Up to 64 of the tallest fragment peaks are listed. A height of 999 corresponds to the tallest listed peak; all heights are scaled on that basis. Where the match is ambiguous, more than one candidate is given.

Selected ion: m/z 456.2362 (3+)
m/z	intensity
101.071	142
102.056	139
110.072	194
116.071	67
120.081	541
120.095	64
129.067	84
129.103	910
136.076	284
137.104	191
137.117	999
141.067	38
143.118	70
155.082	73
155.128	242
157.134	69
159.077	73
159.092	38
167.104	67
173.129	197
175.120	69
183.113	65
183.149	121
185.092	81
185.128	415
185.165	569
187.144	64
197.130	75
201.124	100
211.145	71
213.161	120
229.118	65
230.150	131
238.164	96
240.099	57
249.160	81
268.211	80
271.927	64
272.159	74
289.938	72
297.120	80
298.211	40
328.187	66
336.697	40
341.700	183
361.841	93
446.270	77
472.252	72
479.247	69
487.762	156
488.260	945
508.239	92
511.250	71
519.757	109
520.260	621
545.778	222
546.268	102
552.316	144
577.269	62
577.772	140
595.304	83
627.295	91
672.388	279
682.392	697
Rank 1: LVDPER[+10.0083]DM[+15.9949]SLR[+10.0083] - very strong
Mods: a heavy SILAC label on R6, oxidation on M8 and a heavy SILAC label on R11
Calculated monoisotopic mass: 1365.6825 Da
Precursor error: +3.1 ppm
Intensity explained: 29%
Backbone bonds with an ion: 4 of 10
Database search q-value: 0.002
From protein: Caprin-1 (CAPRIN1, Q14444)
Location: 192-202
Fragment annotation: E immonium (102.056), y(1) (185.128), a(2) (185.165), b(2) (213.161), y(2) (298.211), b(3) (328.187), y(8)-CH4SO(2+) (488.260), y(8)-H2O(2+) (511.250), y(8)(2+) (520.260), y(9)-CH4SO(2+) (545.778), y(9)(2+) (577.772)

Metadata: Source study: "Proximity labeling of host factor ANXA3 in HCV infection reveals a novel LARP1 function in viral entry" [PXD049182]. Conditions of this sample: organism: Homo sapiens; hepatitis C virus; strain: Huh7.5; material: cell lysate streptavidin pull-down; extract: biotinylated proteins, streptavidin enrichment, in-gel trypsin digest. Digestion protease: trypsin. MS2 spectra: HCD, acquired on Q Exactive.